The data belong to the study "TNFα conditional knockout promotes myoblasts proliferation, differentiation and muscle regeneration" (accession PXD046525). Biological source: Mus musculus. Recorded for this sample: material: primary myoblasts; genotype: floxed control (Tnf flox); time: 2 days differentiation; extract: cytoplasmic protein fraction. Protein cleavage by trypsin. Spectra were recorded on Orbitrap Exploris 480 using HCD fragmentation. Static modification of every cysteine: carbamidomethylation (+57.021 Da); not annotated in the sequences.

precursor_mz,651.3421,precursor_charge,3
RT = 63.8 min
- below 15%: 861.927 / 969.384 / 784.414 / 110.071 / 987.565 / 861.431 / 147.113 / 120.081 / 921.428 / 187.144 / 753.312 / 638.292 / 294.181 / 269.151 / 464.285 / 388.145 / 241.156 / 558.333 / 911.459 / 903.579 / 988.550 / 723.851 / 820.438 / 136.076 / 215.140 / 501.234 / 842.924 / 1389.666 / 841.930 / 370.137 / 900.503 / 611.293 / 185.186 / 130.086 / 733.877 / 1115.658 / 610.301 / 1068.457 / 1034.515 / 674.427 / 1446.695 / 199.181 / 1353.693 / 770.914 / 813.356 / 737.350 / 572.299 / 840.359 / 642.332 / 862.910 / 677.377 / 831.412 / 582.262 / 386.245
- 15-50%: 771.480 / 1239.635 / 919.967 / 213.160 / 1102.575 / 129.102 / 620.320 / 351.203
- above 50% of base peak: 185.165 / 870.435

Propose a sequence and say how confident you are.
- LVGDTNIHDSEPPLLGFK | very strong

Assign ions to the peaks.
110.071 [H immonium], 120.081 [F immonium], 129.102 [y1-H2O+], 130.086 [y1-NH3+], 147.113 [y1+], 185.165 [a2+], 213.160 [b2+], 294.181 [y2+], 351.203 [y3+], 386.245 [y7++], 388.145 [int. GDTN], 464.285 [y4+], 582.262 [b11-H2O++], 620.320 [y11++], 674.427 [y6+], 733.877 [y13++], 771.480 [y7+], 784.414 [y14++], 841.930 [y15++], 861.431 [y16-H2O++], 861.927 [y16-NH3++], 870.435 [y16++], 900.503 [y8+], 911.459 [y17-NH3++], 919.967 [y17++], 987.565 [y9+], 1102.575 [y10+], 1239.635 [y11+]

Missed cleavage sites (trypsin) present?
None present.

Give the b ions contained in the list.
b2.

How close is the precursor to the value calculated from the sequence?
The theoretical m/z is 651.3423, which gives an error of -0.3 ppm.

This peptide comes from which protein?
Protein mono-ADP-ribosyltransferase PARP4 (Parp4, E9PYK3), residues 1626 to 1643.